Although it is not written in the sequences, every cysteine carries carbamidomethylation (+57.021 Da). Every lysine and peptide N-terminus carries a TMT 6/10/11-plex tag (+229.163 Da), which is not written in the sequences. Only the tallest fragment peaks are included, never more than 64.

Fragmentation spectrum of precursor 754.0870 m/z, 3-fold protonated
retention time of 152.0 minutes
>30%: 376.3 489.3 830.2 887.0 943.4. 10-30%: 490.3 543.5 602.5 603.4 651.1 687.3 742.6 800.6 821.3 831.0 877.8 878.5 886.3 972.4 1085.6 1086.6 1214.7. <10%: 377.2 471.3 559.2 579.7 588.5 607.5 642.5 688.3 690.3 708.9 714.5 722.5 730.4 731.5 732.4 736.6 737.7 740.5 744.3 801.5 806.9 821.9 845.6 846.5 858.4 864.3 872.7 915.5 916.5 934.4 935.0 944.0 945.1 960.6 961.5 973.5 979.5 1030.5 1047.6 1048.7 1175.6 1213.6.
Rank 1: IQSELDGLQSDNEILK
Confidence: confident
Also possible: nothing close
Modifications: only the fixed ones | Theoretical neutral mass: 2259.2364 Da | Cleavages seen: 13 of 15
Peak identities:
m/z 830.2: b13++
m/z 489.3: y2
m/z 376.3: y1
m/z 943.4: b15++
m/z 490.3: y2 isotope
m/z 602.5: y3
m/z 1085.6: b8
m/z 651.1: b10++
m/z 543.5: b8++
m/z 972.4: b7
m/z 603.4: y3 isotope
m/z 687.3: b4
m/z 800.6: b5
m/z 1213.6: b9
m/z 588.5: y8++
m/z 377.2: y1 isotope
m/z 731.5: y4
m/z 1047.6: y7
m/z 973.5: b7 isotope
m/z 801.5: b5 isotope
m/z 471.3: b2
m/z 915.5: b6
m/z 688.3: b4 isotope
m/z 960.6: y6
m/z 845.6: y5
m/z 961.5: y6 isotope
m/z 732.4: y4 isotope
m/z 1175.6: y8
m/z 607.5: b9++
m/z 1030.5: y7-NH3

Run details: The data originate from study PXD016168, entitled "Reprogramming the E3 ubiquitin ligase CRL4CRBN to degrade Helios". Material from Homo sapiens was analysed. Experimental condition: run type: fraction series; strain: Jurkat; material: cells; health: T-cell acute lymphoblastic leukemia cell line; time: 4 hours; tmt channels: vehicle (DMSO) x3, ALV1 1 µM, ALV2 1 µM; fraction: 5. The enzyme used for digestion was trypsin. Fragmentation by CID; spectra measured on Orbitrap Fusion Lumos. Fragment tolerance: 0.5 m/z.